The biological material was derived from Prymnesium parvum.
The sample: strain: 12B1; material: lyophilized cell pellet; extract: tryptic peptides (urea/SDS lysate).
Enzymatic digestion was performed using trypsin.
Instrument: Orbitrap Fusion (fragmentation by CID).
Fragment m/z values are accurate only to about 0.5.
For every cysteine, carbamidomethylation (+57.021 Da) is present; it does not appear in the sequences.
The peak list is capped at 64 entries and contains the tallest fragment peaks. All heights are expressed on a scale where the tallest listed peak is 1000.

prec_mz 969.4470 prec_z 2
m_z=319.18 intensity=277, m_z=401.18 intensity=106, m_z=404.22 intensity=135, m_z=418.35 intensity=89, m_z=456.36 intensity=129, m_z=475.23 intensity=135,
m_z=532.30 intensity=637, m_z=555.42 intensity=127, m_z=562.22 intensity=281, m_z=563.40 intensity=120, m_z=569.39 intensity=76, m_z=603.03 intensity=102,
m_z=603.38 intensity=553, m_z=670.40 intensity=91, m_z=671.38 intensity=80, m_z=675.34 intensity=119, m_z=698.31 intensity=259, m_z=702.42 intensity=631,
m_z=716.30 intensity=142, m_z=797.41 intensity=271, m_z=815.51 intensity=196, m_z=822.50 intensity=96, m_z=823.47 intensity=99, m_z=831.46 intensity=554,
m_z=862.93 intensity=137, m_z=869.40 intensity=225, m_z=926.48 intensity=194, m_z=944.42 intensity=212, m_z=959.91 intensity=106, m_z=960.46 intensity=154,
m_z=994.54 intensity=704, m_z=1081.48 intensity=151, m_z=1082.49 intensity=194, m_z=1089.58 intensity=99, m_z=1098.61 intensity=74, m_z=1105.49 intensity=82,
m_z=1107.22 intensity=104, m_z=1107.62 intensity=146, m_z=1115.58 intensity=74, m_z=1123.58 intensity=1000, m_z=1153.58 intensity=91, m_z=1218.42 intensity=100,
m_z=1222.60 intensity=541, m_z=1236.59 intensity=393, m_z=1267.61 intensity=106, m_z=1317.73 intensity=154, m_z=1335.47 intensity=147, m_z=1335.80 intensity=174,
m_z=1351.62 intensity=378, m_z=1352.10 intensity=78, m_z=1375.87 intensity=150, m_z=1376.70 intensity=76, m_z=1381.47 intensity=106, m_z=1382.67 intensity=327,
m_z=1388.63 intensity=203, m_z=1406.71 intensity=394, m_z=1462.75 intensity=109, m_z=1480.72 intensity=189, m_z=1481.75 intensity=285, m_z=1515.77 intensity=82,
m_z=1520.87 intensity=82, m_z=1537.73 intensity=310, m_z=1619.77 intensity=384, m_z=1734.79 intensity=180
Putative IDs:
  SLAEGEEVEYEVANVDGK | very strong, 99%
Modified residues: none
Elemental formula: C82H128N20O34
Precursor error: -5.5 ppm
Matched intensity: 72%
Bonds covered: 14 of 17
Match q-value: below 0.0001
Protein: CSD domain-containing protein (AB1Y20_005265, A0AB34J5C2)
Protein's organism: Prymnesium parvum
Residues whose order the peaks leave open: S1-L2, A3-E4, G17-K18
What each peak is:
319.18  y3
418.35  y4
532.30  y5
603.38  y6
702.42  y7
831.46  y8
994.54  y9
1123.58  y10
562.22  y10^2
1222.60  y11
1351.62  y12
1480.72  y13
1537.73  y14
869.40  y16^2
401.18  b4
716.30  b7
815.51  b8
944.42  b9
1107.62  b10
1236.59  b11
1406.71  b13
1619.77  b15
1734.79  b16
1105.49  y10-18
603.03  y11-18^2
1462.75  y13-18
569.39  b6-18
698.31  b7-18
797.41  b8-18
926.48  b9-18
1089.58  b10-18
1388.63  b13-18
960.46  parent-18^2